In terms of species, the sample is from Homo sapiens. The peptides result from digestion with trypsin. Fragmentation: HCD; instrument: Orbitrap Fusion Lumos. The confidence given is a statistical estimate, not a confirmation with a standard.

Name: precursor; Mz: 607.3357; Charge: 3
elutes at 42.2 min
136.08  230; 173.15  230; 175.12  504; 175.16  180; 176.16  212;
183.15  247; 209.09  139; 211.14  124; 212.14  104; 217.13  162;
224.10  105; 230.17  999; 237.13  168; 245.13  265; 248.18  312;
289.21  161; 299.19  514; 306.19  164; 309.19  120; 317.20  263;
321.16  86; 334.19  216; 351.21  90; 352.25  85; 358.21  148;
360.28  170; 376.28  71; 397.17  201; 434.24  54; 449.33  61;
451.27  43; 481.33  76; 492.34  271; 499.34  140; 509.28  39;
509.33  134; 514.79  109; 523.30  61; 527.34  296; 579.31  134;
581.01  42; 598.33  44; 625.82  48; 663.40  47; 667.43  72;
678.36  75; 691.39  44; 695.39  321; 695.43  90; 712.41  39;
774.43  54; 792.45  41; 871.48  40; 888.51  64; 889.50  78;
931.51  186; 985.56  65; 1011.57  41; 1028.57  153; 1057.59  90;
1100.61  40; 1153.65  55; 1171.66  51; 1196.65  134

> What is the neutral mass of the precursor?
1818.985 Da, found by subtracting 1.00728 from the m/z and multiplying the difference by 3.

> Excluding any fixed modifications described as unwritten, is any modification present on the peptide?
Yes, report a TMT 6/10/11-plex tag on the N-terminus and phosphorylation on S1.

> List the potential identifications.
1. (tmt)-S(ph)PLPAPPRPFLYR [highly likely, 90%]

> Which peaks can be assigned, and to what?
136.08 [imm Y]; 175.12 [y1]; 230.17 [cleaved tag]; 321.16 [y2-NH3]; 351.21 [internal-PPR]; 358.21 [internal-PFL]; 397.17 [b1]; 434.24 [y3-NH3]; 451.27 [y3]; 509.33 [b3-H3PO4]; 514.79 [y8-NH3²⁺]; 523.30 [y8²⁺]; 579.31 [a3]; 598.33 [y4]; 678.36 [y5-NH3]; 695.39 [y5]; 712.41 [y12²⁺]; 774.43 [internal-PRPFLY]; 931.51 [y7-NH3]; 1028.57 [y8-NH3]; 1196.65 [y10-NH3]

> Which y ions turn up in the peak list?
y1, y3, y4, y5, y8 and y12.